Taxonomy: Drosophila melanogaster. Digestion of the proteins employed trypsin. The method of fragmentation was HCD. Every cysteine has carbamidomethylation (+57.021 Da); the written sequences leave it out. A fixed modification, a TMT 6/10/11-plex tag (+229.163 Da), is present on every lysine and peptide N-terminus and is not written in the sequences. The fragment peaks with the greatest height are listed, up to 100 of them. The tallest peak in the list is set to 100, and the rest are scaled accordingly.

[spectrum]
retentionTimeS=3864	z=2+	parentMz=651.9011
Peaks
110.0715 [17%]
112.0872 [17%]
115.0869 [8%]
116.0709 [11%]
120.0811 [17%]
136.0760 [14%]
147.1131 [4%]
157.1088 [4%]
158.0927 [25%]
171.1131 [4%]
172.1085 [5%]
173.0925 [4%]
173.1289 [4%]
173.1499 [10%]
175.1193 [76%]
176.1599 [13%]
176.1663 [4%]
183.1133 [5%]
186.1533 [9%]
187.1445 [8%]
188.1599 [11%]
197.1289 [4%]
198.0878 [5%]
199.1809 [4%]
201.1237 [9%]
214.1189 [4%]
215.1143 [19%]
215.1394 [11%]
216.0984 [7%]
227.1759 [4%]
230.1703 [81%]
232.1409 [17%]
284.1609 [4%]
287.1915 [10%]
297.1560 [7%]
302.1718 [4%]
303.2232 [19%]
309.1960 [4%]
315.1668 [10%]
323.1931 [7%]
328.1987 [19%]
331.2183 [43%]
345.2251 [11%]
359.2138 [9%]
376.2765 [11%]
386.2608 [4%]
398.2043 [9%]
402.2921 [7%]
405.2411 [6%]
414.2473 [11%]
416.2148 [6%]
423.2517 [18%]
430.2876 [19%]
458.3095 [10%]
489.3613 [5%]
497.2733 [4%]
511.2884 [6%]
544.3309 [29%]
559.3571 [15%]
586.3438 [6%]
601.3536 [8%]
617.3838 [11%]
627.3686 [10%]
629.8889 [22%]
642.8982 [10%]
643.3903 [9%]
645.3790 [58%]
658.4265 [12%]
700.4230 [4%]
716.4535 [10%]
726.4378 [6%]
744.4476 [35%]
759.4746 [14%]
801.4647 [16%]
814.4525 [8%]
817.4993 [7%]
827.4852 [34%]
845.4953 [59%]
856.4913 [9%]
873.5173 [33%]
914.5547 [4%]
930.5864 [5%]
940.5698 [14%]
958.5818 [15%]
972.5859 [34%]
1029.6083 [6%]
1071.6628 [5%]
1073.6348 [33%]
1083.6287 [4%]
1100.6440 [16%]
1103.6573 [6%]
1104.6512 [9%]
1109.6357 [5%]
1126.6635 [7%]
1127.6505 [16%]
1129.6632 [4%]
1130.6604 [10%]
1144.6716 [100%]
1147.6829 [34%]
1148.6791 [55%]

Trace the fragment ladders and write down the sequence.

The precursor ion (m/z 651.9011, charge 2+) has a neutral mass of 1301.788 Da.

y series, reading in from the C-terminus, initial value water plus a proton (19.018):
y1 175.1193: +156.1015 = R
y2 232.1409: +57.0216 = G
y3 345.2251: +113.0842 = L/I
y4 458.3095: +113.0844 = L/I
y5 559.3571: +101.0476 = T
y6 658.4265: +99.0694 = V
y7 759.4746: +101.0481 = T
y8 873.5173: +114.0427 = N
y9 972.5859: +99.0686 = V
Beyond the last y ion, up to the whole peptide (MH+): 330.21 = T with the terminal +229.16

For the b series, read from the N-terminus and start from a proton (1.007):
b1 331.2183: +330.2110 = T with the terminal +229.16
b2 430.2876: +99.0693 = V
b3 544.3309: +114.0433 = N
b4 645.3790: +101.0481 = T
b5 744.4476: +99.0686 = V
b6 845.4953: +101.0477 = T
b7 958.5818: +113.0865 = L/I
b8 1071.6628: +113.0810 = L/I
MH+ less water exceeds the last b ion by 213.12, corresponding to maybe G + R, or N + V; order not shown

The matched peptide is TVNTVTILGR, calculated mass 1301.787 Da. The mass differences alone cannot distinguish L from I.

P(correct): 0.99
What each peak is:
* 112.0872 = R-17 immonium
* 157.1088 = y(1)-18
* 158.0927 = y(1)-17
* 171.1131 = internal LG
* 173.1289 = internal TV-28
* 175.1193 = y(1)
* 183.1133 = internal TV-18
* 187.1445 = internal TI-28
* 197.1289 = internal TI-18
* 198.0878 = internal NT-18
* 199.1809 = internal IL-28
* 201.1237 = internal TV
* 214.1189 = internal VN
* 215.1143 = y(2)-17
* 215.1394 = internal TI
* 216.0984 = internal NT
* 227.1759 = internal IL
* 230.1703 = cleaved tag
* 232.1409 = y(2)
* 284.1609 = internal TVT-18
* 297.1560 = internal VNT-18
* 302.1718 = internal TVT
* 303.2232 = a(1)
* 315.1668 = internal VNT
* 328.1987 = y(3)-17
* 331.2183 = b(1)
* 345.2251 = y(3)
* 402.2921 = a(2)
* 416.2148 = internal NTVT
* 430.2876 = b(2)
* 458.3095 = y(4)
* 544.3309 = b(3)
* 559.3571 = y(5)
* 617.3838 = a(4)
* 627.3686 = b(4)-18
* 642.8982 = p-18(2+)
* 643.3903 = p-17(2+)
* 645.3790 = b(4)
* 658.4265 = y(6)
* 716.4535 = a(5)
* 726.4378 = b(5)-18
* 744.4476 = b(5)
* 759.4746 = y(7)
* 817.4993 = a(6)
* 827.4852 = b(6)-18
* 845.4953 = b(6)
* 856.4913 = y(8)-17
* 873.5173 = y(8)
* 930.5864 = a(7)
* 940.5698 = b(7)-18
* 958.5818 = b(7)
* 972.5859 = y(9)
* 1071.6628 = b(8)